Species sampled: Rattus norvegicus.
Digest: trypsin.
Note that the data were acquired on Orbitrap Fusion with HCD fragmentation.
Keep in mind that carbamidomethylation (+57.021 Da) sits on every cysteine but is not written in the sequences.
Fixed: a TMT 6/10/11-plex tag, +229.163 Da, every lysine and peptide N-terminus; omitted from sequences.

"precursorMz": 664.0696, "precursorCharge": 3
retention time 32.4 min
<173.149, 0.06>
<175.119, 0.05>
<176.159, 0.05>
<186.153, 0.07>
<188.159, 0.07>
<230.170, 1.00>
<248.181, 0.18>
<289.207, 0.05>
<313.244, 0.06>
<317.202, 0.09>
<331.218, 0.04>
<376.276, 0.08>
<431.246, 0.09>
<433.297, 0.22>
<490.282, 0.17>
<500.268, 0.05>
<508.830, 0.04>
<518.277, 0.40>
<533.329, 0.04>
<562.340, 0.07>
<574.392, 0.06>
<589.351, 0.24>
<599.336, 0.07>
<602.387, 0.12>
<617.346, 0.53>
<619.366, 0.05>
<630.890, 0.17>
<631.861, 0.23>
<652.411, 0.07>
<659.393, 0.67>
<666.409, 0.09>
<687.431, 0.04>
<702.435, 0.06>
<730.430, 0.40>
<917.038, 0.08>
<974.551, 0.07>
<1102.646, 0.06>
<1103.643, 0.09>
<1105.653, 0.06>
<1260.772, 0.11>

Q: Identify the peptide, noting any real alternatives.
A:
1. SNSVLPFKPEGK (0.99)

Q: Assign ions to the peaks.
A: {"230.17": "intact tag", "289.21": "a(1)", "317.20": "b(1)", "376.28": "y(1)", "431.25": "b(2)", "433.30": "y(2)", "490.28": "a(3)", "500.27": "b(3)-H2O", "508.83": "y(5)++", "518.28": "b(3)", "562.34": "y(3)", "589.35": "a(4)", "599.34": "b(4)-H2O", "602.39": "int PFK", "617.35": "b(4)", "630.89": "y(7)++", "659.39": "y(4)", "666.41": "b(8)++", "687.43": "y(8)++", "702.44": "a(5)", "730.43": "b(5)", "974.55": "b(7)", "1260.77": "y(7)"}

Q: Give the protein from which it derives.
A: Immunoglobulin superfamily containing leucine-rich repeat protein 2 (Islr2, M0R4G0), residues 407 to 418.

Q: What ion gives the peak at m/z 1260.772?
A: The identity of the m/z 1260.772 peak is y(7): the last 7 residues (PFKPEGK), charge 1+.